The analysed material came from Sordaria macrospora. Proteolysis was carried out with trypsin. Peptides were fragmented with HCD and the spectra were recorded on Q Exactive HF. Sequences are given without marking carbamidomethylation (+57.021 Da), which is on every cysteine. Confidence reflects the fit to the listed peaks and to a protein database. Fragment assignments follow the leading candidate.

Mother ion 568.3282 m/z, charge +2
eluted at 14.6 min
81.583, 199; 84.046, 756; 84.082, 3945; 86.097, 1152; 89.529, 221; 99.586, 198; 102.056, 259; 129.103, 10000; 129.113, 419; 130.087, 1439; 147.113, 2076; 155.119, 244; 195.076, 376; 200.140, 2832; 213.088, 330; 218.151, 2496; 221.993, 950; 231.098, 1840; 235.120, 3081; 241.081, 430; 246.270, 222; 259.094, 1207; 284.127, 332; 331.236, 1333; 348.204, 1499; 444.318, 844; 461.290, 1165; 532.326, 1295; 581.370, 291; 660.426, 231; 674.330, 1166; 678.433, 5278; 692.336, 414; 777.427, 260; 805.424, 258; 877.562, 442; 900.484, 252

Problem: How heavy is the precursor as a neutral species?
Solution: 1134.642 Da [(m/z − 1.00728) × 2].

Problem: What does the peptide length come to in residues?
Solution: A total of 10 residues.

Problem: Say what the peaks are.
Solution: immonium E-18 (84.046) | immonium K-17 (84.082) | immonium L/I (86.097) | a1 (102.056) | y1-18 (129.103) | y1-17 (130.087) | y1 (147.113) | y2-18 (200.140) | y2 (218.151) | a2 (231.098) | int. PH (235.120) | b2-18 (241.081) | b2 (259.094) | y3 (331.236) | int. PHI (348.204) | y4 (444.318) | int. PHIL (461.290) | int. PHILA (532.326) | b6-18 (674.330) | y6 (678.433) | b6 (692.336) | a7 (777.427) | b7 (805.424) | y8 (877.562)

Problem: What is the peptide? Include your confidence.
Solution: EEAKPHILAK
Confidence: very high, 99%

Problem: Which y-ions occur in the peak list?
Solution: y1, y2, y3, y4, y6 and y8.

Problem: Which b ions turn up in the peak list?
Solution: b2, b6 and b7.